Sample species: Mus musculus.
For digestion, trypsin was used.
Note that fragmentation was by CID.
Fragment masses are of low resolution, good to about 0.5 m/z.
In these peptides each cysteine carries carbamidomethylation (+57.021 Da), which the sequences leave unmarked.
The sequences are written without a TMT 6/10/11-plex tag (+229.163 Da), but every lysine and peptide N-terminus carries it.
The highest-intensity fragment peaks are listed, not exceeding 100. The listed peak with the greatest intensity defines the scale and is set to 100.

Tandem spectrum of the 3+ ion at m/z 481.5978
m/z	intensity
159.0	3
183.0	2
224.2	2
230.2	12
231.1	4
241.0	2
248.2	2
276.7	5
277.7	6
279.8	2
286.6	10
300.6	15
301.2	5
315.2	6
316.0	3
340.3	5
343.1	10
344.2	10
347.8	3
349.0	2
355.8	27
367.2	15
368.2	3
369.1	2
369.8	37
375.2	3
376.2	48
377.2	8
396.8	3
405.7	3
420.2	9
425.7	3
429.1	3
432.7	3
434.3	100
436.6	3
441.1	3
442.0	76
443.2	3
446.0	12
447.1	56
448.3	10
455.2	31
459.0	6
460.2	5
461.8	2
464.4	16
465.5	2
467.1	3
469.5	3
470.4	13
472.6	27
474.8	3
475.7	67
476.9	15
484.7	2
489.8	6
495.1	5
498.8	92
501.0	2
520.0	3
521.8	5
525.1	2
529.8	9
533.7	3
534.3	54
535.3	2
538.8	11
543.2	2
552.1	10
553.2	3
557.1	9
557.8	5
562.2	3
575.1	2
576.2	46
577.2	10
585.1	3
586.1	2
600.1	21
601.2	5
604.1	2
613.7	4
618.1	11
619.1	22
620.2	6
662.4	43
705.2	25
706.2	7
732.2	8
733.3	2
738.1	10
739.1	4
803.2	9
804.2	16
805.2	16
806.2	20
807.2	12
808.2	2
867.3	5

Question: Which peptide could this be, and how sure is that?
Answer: HQGWEEAK
Estimated confidence: near certain, 99%
Not ruled out: n/a

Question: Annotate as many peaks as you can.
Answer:
159.0	W immonium
367.2	b1+
368.2	b1+ isotope
369.8	b4++
376.2	y1+
377.2	y1+ isotope
434.3	b5++
446.0	y5++
447.1	y2+
448.3	y2+ isotope
475.7	precursor-H2O+++
495.1	b2+
498.8	b6++
529.8	y7-H2O++
534.3	b7++
538.8	y7++
552.1	b3+
553.2	b3+ isotope
576.2	y3+
577.2	y3+ isotope
705.2	y4+
706.2	y4+ isotope
867.3	b5+

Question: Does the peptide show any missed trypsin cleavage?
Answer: None were missed.

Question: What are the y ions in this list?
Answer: y1, y2, y3, y4, y5 and y7.

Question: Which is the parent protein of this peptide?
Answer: High affinity cationic amino acid transporter 1 (Slc7a1, Q09143), residues 322 to 329.